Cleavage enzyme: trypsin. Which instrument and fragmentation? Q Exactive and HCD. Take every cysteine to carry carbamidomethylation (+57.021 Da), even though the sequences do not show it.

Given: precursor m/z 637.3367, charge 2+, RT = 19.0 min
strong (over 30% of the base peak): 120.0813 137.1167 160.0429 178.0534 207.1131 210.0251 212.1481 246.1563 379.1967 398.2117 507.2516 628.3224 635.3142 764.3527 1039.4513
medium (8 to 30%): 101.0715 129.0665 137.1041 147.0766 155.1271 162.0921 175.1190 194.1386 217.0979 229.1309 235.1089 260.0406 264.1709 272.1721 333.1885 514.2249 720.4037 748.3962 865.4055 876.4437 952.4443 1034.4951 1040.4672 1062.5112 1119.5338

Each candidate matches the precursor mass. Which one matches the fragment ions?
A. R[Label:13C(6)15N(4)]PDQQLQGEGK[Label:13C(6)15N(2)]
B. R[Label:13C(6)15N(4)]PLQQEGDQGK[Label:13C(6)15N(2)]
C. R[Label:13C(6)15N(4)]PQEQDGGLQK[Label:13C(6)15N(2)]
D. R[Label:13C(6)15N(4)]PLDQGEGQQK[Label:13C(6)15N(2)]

The peptide is R[Label:13C(6)15N(4)]PDQQLQGEGK[Label:13C(6)15N(2)] (A).

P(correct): 99%
Peaks accounted for: 155.1271: y1, 212.1481: y2, 398.2117: y4, 264.1709: b2, 379.1967: b3, 507.2516: b4, 635.3142: b5, 748.3962: b6, 876.4437: b7, 1062.5112: b9, 1119.5338: b10, 137.1167: y1-H2O, 194.1386: y2-H2O, 246.1563: b2-H2O, 720.4037: a6, 628.3224: parent-H2O++, 101.0715: Imm-Q